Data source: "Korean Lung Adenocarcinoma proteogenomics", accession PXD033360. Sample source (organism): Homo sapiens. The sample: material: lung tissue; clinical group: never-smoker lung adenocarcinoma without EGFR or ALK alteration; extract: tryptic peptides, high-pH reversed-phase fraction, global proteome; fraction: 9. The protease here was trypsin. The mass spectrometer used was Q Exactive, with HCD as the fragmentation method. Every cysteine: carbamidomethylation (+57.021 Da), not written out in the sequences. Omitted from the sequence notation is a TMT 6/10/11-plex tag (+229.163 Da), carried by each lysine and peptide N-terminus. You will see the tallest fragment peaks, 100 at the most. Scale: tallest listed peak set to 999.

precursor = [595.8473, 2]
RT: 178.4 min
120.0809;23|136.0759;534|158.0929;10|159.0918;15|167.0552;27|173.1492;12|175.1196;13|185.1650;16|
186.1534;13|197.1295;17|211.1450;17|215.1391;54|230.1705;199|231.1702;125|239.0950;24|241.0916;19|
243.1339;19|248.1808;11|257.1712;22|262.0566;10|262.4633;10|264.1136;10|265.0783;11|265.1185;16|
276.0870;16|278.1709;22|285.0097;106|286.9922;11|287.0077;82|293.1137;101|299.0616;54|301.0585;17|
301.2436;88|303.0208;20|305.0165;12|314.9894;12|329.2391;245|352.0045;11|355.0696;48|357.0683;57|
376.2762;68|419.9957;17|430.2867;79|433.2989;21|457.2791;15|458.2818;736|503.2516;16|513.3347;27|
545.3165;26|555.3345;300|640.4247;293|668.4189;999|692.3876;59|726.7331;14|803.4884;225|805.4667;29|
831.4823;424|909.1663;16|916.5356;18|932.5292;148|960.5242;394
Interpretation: VEPLYELV
Estimated confidence: secure, 98%
Mods: only the fixed ones; Molecular formula: C54[13C]4H92N9[15N]O16; Precursor mass error: +0.3 ppm; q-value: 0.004; Specificity: one end was not made by the enzyme; Order taken from the database: L7-V8
Interpreted peaks: {"y2 +LV": 231.1702, "b1 +V": 329.2391, "b2 +E": 458.2818, "b3 +P": 555.3345, "b4 +L": 668.4189, "b5 +Y": 831.4823, "b6 +E": 960.5242, "a1": 301.2436, "a2": 430.2867, "a4": 640.4247, "a5": 803.4884, "a6": 932.5292, "internal PL": 211.1450, "internal EL-CO": 215.1391, "internal EL": 243.1339, "internal YE-CO": 265.1185, "internal YE": 293.1137, "internal EPLY": 503.2516, "immonium Y": 136.0759, "intact tag": 230.1705}